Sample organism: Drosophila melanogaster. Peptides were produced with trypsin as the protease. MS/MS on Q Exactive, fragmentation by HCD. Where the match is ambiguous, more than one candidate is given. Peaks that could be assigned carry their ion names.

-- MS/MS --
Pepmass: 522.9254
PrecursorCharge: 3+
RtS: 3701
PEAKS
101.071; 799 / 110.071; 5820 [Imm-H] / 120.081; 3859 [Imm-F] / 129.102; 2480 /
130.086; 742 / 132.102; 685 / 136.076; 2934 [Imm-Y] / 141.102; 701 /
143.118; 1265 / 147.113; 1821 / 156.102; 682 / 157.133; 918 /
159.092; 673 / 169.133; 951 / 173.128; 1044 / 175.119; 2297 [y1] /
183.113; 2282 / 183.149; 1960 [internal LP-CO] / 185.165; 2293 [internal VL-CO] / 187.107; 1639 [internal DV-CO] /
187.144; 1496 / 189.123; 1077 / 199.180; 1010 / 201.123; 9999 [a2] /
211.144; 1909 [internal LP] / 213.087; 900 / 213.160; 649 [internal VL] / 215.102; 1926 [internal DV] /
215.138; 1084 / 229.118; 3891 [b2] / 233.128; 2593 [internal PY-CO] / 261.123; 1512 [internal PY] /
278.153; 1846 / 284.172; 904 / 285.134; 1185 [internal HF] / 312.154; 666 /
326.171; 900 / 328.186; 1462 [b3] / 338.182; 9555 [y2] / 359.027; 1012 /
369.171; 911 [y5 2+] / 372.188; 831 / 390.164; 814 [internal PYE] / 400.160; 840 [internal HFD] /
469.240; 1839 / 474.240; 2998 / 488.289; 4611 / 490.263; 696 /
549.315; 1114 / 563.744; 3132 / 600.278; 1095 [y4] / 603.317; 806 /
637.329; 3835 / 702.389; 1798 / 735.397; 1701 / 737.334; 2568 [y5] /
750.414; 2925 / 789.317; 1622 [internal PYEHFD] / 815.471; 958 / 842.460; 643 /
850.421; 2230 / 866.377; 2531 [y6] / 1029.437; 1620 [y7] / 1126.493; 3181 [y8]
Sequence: LDVLPYEHFDYR [confident, 99%]
Theoretical neutral mass: 1565.7514 Da; Cleavages seen: 9 of 11; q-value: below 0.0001; Measured neutral mass: 1565.754 Da